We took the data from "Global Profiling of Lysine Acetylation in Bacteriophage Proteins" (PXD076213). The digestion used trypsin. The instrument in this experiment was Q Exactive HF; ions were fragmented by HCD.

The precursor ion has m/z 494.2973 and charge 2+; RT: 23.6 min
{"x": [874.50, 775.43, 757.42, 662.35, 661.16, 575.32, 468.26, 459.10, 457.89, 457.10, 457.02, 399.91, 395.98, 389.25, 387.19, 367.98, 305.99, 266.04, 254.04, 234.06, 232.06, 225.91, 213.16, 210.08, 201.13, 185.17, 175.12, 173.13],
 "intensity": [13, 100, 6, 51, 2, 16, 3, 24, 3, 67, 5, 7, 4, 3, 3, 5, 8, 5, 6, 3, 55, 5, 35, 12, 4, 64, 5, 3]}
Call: IVLSGEITR
Est. probability: 99%
Molecular formula: C43H78N12O14; Calculated mass: 986.5760 Da; Bonds covered: 6 of 8; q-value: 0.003; Neutral mass: 986.580 Da
Marked peaks: 175.12 y1, 389.25 y3, 575.32 y5, 662.35 y6, 775.43 y7, 874.50 y8, 213.16 b2, 757.42 y7-18, 185.17 a2, 173.13 int(LS-28), 201.13 int(LS), 387.19 int(LSGE)